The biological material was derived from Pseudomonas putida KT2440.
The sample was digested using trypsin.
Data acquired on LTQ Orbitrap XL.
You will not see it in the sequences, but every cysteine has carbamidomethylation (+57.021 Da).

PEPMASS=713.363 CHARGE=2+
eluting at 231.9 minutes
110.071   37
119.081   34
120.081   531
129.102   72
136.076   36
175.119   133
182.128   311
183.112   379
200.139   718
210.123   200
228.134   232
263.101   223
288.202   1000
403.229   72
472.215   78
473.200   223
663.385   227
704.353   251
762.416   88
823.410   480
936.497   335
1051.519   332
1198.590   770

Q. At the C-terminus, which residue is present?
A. R = arginine.

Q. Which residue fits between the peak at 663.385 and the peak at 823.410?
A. The interval measures 160.025 and matches cysteine (C) with carbamidomethylation, residue mass 160.031.

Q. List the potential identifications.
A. QVFDLCFLDLR, probability 0.99

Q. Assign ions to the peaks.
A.
120.08 → immonium F
175.12 → y1
200.14 → a2
210.12 → b2-H2O
228.13 → b2
263.10 → internal-FD
288.20 → y2
403.23 → y3
472.22 → b4-H2O
473.20 → b4-NH3
663.39 → y5
704.35 → prec-H2O++
823.41 → y6
936.50 → y7
1051.52 → y8
1198.59 → y9

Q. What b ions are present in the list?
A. b2.

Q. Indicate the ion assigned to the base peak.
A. That's y2 at m/z 288.202, in other words the last 2 residues (LR), charge 1+.